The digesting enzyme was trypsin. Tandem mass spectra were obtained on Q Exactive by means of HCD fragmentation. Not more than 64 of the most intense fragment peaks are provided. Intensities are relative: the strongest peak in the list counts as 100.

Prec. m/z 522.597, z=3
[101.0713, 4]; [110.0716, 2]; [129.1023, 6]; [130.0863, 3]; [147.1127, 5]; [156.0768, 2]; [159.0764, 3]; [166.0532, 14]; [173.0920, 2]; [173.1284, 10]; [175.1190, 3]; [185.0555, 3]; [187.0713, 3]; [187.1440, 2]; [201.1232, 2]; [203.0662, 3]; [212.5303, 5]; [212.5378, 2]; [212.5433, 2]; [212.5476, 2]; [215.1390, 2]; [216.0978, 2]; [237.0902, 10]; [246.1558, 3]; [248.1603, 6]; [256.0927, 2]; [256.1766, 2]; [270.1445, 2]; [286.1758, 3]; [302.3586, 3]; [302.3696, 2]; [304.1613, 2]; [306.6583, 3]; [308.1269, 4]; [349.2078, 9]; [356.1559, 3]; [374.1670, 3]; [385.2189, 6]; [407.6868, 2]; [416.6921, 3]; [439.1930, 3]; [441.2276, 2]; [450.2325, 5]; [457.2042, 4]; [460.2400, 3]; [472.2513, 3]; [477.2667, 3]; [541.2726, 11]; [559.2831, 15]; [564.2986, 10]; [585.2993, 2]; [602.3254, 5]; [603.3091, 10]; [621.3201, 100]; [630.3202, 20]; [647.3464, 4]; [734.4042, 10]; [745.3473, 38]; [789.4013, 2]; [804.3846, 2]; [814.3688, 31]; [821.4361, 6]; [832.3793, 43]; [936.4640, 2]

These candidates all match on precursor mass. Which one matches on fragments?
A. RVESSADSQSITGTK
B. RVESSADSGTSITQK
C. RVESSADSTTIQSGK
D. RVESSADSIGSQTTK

D, sequence RVESSADSIGSQTTK. The b and y ion matches total 13 for A, 12 for B, 12 for C and 17 for D.

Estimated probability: 0.99
Labelled peaks: y6 621.3201, b8 832.3793, b7 745.3473, b8-H2O 814.3688, b6 630.3202, b5 559.2831, b5-H2O 541.2726, internal SI-CO 173.1284, y7 734.4042, y5 564.2986, y6-H2O 603.3091, y3 349.2078, y2 248.1603, b3 385.2189, y1-H2O 129.1023, y8 821.4361, a6 602.3254, y1 147.1127, immonium Q 101.0713, b4 472.2513, internal GSQT 374.1670, b6-H2O^2 306.6583, b8^2 416.6921, internal AD 187.0713, y4 477.2667, y1-NH3 130.0863, y4-NH3 460.2400, internal DS-H2O 185.0555, internal DS 203.0662, internal SA 159.0764, internal SI 201.1232, a8 804.3846, y9 936.4640, internal SQ 216.0978, b2 256.1766, b8-H2O^2 407.6868